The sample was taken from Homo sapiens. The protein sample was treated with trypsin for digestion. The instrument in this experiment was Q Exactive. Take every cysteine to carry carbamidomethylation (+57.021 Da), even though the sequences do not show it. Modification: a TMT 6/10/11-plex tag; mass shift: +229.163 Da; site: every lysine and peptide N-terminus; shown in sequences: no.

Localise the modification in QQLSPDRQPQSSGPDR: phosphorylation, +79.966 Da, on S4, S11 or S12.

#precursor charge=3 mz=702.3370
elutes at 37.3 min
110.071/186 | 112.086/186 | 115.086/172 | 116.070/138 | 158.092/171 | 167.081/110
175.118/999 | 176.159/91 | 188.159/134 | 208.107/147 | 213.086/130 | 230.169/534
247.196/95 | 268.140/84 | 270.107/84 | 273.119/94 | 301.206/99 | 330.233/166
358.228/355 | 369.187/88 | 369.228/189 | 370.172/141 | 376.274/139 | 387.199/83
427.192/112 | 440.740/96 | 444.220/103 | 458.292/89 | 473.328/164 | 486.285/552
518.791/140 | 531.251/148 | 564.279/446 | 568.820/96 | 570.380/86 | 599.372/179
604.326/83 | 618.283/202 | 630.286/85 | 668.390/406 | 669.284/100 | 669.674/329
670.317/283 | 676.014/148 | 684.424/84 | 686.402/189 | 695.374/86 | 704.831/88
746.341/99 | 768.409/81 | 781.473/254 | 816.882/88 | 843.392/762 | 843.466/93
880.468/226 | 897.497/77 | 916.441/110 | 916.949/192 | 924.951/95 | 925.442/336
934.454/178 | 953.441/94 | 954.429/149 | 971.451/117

y10++ at 564.279, y12++ at 670.317 and y8+ at 843.392 will fit S4 but will not fit S11. Modification at S4 explains y10++ at 564.279, y12++ at 670.317 and y8+ at 843.392; modification at S12 does not. Result: site S4, QQLS(+79.97)PDRQPQSSGPDR.

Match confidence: confident
Explained peaks: imm. R-NH3 112.09 | y1-NH3+ 158.09 | y1+ 175.12 | internal-PD 213.09 | tag ion 230.17 | internal-GPD 270.11 | y2-NH3+ 273.12 | a1+ 330.23 | b1+ 358.23 | y3-H2O+ 369.19 | y3-NH3+ 370.17 | y3+ 387.20 | y4-NH3+ 427.19 | y4+ 444.22 | a2+ 458.29 | b2+ 486.29 | b7-H3PO4++ 518.79 | y5+ 531.25 | y10++ 564.28 | b3+ 599.37 | y6+ 618.28 | b4-H3PO4+ 668.39 | p-H3PO4+++ 669.67 | y12++ 670.32 | b10-H3PO4++ 695.37 | y13-H3PO4++ 704.83 | y7+ 746.34 | y8+ 843.39 | b6-H3PO4+ 880.47 | b15-H3PO4++ 916.95 | y9-H2O+ 953.44 | y9-NH3+ 954.43 | y9+ 971.45